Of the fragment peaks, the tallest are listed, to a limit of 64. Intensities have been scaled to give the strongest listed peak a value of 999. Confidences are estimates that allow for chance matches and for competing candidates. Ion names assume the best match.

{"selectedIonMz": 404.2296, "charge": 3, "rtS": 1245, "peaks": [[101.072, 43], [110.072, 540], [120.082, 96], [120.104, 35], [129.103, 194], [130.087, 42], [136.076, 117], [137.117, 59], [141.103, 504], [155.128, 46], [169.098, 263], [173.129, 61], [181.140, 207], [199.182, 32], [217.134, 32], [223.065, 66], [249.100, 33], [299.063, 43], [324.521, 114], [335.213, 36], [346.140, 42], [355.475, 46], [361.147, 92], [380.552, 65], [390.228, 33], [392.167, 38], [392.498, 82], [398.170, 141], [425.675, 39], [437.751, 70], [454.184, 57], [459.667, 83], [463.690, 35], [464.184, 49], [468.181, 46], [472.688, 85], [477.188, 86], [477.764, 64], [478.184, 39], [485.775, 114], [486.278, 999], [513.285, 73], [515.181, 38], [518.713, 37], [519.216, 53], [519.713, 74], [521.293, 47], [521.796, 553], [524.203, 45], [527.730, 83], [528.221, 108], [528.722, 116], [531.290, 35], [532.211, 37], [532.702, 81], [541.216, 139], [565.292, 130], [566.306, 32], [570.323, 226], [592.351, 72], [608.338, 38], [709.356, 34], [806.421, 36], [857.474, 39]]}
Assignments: 181.140: y1 +R[Label:13C(6)], 437.751: y7++, 486.278: y8++ +P, 324.521: y8+++, 521.796: y9++ +A, 570.323: y10++ +P, 380.552: y10+++, 169.098: b2 +AP, 857.474: y7-NH3, 477.764: y8-NH3++, 513.285: y9-NH3++, 141.103: a2, 120.082: imm(F)
Possible identities:
- APAPFR[Label:13C(6)]PASER[Label:13C(6)]: 0.99
PTMs: a heavy SILAC label on R6 and a heavy SILAC label on R11; Theoretical neutral mass: 1209.6657 Da; Bonds covered: 5 of 10; Protein's organism: Homo sapiens; Measured neutral mass: 1209.667 Da; Order taken from the database: F5-E10

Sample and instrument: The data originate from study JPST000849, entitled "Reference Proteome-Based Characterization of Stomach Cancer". The sample originates from Homo sapiens. The sample: strain: SNU-16; material: cells; health: stomach cancer; fraction: fraction 6. Digestion protease: trypsin. The instrument was Q Exactive, and the fragmentation method was HCD.